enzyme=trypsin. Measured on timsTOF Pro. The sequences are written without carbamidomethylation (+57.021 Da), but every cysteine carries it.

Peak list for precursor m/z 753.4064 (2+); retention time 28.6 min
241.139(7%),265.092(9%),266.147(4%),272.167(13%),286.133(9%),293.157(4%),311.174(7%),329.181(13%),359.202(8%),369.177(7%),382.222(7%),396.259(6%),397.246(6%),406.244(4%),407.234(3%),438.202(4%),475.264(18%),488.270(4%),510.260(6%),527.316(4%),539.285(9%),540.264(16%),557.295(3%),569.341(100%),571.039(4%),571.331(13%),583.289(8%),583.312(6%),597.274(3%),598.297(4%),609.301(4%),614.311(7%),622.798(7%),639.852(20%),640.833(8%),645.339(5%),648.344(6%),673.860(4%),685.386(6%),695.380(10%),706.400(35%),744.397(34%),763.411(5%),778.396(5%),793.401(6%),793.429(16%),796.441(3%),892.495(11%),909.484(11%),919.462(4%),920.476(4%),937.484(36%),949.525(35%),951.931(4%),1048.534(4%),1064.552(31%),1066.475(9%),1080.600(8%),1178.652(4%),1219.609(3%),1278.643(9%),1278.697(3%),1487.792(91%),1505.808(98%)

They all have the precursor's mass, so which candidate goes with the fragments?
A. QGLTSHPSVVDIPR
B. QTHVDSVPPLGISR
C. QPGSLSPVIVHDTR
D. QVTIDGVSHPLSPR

Option D: QVTIDGVSHPLSPR. Number of matched b and y ions: 1 for A, 0 for B, 0 for C and 15 for D.

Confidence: very strong, 99%
Peak annotations: 272.167 is y2; 359.202 is y3; 569.341 is y5; 706.400 is y6; 793.429 is y7; 892.495 is y8; 949.525 is y9; 475.264 is y9^2; 1064.552 is y10; 1278.697 is y12; 639.852 is y12^2; 329.181 is b3; 557.295 is b5; 614.311 is b6; 937.484 is b9; 311.174 is b3-18; 539.285 is b5-18; 540.264 is b5-17; 695.380 is b7-18; 919.462 is b9-18; 609.301 is b12-17^2; 909.484 is a9; 744.397 is parent-18^2; 1505.808 is parent